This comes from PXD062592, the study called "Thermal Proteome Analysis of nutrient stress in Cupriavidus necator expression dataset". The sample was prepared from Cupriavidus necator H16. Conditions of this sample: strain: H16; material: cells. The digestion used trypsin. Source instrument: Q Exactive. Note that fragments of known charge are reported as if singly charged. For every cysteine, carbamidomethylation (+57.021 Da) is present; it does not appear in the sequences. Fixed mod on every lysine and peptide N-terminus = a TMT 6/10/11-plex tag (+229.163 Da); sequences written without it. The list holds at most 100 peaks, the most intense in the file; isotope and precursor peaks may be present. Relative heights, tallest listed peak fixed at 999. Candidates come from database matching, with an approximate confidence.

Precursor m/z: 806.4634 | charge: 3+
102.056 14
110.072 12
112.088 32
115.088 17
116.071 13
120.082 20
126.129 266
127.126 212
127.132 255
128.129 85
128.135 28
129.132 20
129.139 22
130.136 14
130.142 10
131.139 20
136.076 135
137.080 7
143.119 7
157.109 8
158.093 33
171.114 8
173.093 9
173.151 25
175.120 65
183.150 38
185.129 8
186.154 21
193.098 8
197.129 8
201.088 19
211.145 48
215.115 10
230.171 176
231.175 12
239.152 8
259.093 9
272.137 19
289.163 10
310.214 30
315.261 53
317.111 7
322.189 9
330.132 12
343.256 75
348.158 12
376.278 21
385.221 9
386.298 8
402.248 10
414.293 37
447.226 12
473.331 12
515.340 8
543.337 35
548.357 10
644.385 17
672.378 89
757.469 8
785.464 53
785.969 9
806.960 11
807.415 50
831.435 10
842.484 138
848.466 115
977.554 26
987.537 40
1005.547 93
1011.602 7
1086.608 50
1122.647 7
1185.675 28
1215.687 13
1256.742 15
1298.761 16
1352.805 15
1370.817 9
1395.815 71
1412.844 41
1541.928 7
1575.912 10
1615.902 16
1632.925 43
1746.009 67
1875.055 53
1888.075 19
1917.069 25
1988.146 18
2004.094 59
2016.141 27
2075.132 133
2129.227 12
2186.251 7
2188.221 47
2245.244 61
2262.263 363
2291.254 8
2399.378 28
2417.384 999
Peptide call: LAEEIGYPLVVRPSYVLGGR
Probability: 99%
Modifications: only the fixed ones | Chemical formula: C109[13C]4H182N27[15N]O30 | Bond coverage: 14 of 19 | Source protein: Carbamoyl phosphate synthase large chain (carB2, Q0K8Y0) | Location: 708-727 | Protein's organism: Cupriavidus necator | Observed mass: 2416.368 Da | Stretches of unproven order: P8-L9, V10-R12, P13-Y15
Annotated peaks: 2417.384 p, 126.129 reporter, 127.132 reporter, 127.126 reporter, 230.171 whole tag, 842.484 b6, 136.076 imm. Y, 2075.132 y19, 848.466 y8, 1005.547 b7, 672.378 b4, 128.129 reporter, 343.256 b1, 1395.815 b11-H2O, 1746.009 y16, 175.120 y1, 2004.094 y18, 1875.055 y17, 315.261 a1, 785.464 b5, 1086.608 y10-NH3, 211.145 internal-PL, 1632.925 y15, 1412.844 y13, 987.537 b7-H2O, 183.150 internal-PL-CO, 414.293 b2, 543.337 b3, 158.093 y1-NH3, 112.088 imm. R-NH3, 310.214 internal-PLV, 128.135 reporter, 1185.675 y11-NH3, 2016.141 b16, 977.554 a7, 1917.069 b15, 129.139 reporter, 129.132 reporter, 131.139 reporter, 272.137 y3-NH3, 201.088 internal-AE, 1988.146 a16, 644.385 a4, 1615.902 y15-NH3, 1298.761 y12-NH3, 102.056 imm. E, 130.136 reporter, 1215.687 b9, 330.132 internal-AEE, 447.226 internal-PSYV, 348.158 internal-PSY, 231.175 whole tag isotope, 2129.227 b17, 402.248 y4, 130.142 reporter, 831.435 y8-NH3, 1575.912 y14, 215.115 y2-NH3, 289.163 y3, 385.221 y4-NH3, 259.093 internal-EE, 173.093 internal-AE-CO, 157.109 y1-H2O, 757.469 a5, 515.340 a3, 386.298 a2, 171.114 internal-IG, 143.119 internal-IG-CO, 2186.251 b18, 137.080 imm. Y isotope